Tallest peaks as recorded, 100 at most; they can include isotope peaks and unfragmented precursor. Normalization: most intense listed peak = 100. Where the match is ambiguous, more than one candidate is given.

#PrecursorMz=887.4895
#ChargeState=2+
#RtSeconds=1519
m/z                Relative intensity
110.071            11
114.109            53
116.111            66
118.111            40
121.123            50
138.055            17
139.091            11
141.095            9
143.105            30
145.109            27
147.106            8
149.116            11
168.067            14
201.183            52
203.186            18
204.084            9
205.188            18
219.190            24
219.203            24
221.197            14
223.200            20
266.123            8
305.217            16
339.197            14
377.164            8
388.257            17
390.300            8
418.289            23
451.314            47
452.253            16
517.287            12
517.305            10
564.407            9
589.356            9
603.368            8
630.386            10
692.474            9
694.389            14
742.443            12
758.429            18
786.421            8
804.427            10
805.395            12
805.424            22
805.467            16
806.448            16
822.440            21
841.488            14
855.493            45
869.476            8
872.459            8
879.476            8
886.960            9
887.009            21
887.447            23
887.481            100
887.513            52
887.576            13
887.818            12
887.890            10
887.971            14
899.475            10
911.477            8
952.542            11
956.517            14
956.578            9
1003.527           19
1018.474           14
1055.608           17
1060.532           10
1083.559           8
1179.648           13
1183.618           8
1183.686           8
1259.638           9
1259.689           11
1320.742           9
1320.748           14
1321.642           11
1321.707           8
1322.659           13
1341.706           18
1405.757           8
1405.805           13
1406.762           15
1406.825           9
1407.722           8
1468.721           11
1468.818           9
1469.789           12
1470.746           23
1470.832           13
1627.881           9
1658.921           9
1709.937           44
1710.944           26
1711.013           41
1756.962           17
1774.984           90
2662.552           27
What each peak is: 451.314 = y1, 564.407 = y2, 692.474 = y3, 952.542 = y5, 452.253 = b1, 694.389 = b3, 822.440 = b4, 630.386 = b3-CH4SO, 804.427 = b4-H2O, 805.395 = b4-NH3, 887.481 = b5-CH4SO, 855.493 = p-CH4SO^2, 305.217 = cleaved tag, 114.109 = reporter, 116.111 = reporter, 118.111 = reporter, 121.123 = reporter
Assignment: (itraq8)-M(ox)ELQEMQLK(itraq8)
Confidence: possible
Alternative assignments: (itraq8)-M(ox)EIQEMQLK(itraq8) - possible
Observed mass: 1772.964 Da

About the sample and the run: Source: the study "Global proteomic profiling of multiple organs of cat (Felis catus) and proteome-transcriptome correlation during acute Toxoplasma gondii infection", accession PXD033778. The sample was obtained from Felis catus. Experimental condition: time: 7 days post-infection. Proteins were cut into peptides with trypsin. The mass spectrometer used for acquisition was TripleTOF 5600.